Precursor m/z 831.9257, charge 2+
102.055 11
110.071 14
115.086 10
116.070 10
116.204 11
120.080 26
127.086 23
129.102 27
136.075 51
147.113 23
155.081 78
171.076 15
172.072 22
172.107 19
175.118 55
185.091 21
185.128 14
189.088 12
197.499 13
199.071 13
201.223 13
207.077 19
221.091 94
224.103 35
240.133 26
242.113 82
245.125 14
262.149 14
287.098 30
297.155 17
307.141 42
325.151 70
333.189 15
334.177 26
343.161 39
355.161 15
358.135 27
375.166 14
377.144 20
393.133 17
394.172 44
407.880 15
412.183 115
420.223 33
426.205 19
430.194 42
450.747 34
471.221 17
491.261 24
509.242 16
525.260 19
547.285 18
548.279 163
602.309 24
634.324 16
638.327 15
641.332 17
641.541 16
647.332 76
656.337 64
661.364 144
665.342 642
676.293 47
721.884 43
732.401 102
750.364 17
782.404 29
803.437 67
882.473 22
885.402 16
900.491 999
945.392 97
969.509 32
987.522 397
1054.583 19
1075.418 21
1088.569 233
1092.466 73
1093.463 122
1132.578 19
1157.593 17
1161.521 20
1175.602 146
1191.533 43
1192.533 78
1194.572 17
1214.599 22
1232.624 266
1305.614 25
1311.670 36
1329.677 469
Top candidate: YGLPGSTSPAALGASASR (99%)
Modifications: none
Elemental formula: C71H115N21O25
Theoretical neutral mass: 1661.8373 Da
Precursor mass error: -0.3 ppm
Bonds covered: 16 of 17
Source protein: Uncharacterized protein (TGME49_234250, S8ETW5)
Position in protein: 1459-1476
Taxon: Toxoplasma gondii
Fragment annotation: y10 900.49; y15²⁺ 665.34; y15 1329.68; y11 987.52; y14 1232.62; y12 1088.57; y6 548.28; y13 1175.60; y7 661.36; y8 732.40; b2 221.09; internal PGS 242.11; internal PG 155.08; y9 803.44; y15-H2O²⁺ 656.34; y1 175.12; immonium Y 136.08; y16²⁺ 721.88; internal PGSTS 430.19; internal PGST 343.16; y15-H2O 1311.67; internal PGS-H2O 224.10; y10²⁺ 450.75; y4 420.22; y11-H2O 969.51; internal PAA 240.13; b3 334.18; y5 491.26; internal PG-CO 127.09; y10-H2O 882.47; internal SP 185.09; y13-H2O 1157.59; y3 333.19; internal ST-H2O 171.08; y2-NH3 245.13; y2 262.15; internal AL 185.13; internal ST 189.09

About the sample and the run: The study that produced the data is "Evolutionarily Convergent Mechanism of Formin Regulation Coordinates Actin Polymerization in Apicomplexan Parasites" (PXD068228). Species of origin: Toxoplasma gondii ME49. Enzyme used for proteolysis: trypsin. The peptides were measured on Orbitrap Eclipse.